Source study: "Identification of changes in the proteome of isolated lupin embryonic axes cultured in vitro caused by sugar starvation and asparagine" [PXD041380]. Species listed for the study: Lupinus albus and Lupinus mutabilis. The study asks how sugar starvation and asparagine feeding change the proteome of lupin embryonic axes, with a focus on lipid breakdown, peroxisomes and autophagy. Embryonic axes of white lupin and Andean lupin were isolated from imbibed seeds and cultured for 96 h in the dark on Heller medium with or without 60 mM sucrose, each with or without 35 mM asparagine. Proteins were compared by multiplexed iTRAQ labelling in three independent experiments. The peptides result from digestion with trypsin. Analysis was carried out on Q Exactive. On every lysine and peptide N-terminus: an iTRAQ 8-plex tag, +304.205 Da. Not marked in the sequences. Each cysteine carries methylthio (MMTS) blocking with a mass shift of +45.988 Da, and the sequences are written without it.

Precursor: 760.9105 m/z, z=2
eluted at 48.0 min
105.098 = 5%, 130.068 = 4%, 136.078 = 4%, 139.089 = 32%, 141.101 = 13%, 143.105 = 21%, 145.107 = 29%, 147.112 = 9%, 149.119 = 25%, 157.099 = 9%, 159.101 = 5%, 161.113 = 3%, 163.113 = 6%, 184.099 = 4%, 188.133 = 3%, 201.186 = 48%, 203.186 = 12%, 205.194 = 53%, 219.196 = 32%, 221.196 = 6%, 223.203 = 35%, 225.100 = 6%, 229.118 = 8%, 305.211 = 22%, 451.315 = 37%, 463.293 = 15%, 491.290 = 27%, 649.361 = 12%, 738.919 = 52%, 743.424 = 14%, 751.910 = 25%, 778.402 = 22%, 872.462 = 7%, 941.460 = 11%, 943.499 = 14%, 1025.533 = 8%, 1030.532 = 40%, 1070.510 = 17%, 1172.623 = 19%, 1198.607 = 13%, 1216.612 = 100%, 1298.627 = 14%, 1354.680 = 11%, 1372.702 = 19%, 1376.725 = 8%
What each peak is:
451.315 y1
743.424 y3
872.462 y4
943.499 y5
1030.532 y6
491.290 b1
649.361 b3
778.402 b4
941.460 b5
1070.510 b6
463.293 a1
751.910 prec-H2O++
136.078 Imm-Y
305.211 intact tag
Suggested sequence: WSAEYEK (0.99)
Chemical formula: C56[13C]14H105N15[15N]2O20
Calculated mass: 1519.8132 Da
Mass error: -4.4 ppm
Share of listed intensity explained: 31%
Bonds covered: 6 of 6
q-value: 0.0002
Residues the ladder does not order: none